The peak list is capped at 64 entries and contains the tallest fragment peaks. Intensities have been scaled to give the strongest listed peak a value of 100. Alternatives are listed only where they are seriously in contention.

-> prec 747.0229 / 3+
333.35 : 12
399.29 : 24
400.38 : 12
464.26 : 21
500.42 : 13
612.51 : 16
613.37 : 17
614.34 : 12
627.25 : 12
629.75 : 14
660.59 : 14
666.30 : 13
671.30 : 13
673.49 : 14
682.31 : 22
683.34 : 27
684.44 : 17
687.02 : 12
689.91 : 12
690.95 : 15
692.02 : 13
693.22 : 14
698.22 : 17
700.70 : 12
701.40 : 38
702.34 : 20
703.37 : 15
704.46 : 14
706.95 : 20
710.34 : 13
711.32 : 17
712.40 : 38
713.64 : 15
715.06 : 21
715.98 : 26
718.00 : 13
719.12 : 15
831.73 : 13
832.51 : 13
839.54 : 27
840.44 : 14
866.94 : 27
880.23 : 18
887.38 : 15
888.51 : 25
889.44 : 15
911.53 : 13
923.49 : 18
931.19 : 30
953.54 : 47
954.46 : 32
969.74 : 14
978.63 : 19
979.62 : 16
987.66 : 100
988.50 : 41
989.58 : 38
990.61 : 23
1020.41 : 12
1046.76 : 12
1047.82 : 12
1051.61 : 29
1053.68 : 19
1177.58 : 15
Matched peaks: y16^2+ 987.66 | y8 953.54 | y8 M+1 954.46 | y15^2+ 931.19 | y17^2+ 1051.61 | y7 839.54 | b14^2+ 888.51 | y4 464.26 | y10 1177.58 | y7 M+1 840.44 | b5 671.30 | y3 333.35
Interpretation: HKLEYNYNSHNVYIMADK (very strong)
Calculated monoisotopic mass: 2238.0528 Da
Bonds covered: 9 of 17
From protein: Green fluorescent protein (GFP, P42212)
Protein positions: 139-156
Protein's organism: Aequorea victoria

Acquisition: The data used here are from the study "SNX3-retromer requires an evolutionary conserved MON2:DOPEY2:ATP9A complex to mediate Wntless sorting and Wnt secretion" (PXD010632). Material from Homo sapiens was analysed. Experimental condition: strain: RPE-1; material: cell lysate; extract: GFP nanotrap immunoprecipitation; silac channels: GFP (light), GFP-SNX3 (medium), GFP-SNX12 (heavy). Proteolysis was carried out with trypsin. Fragment spectra were generated by CID and measured on LTQ Orbitrap Velos. Fragment tolerance: 0.5 m/z.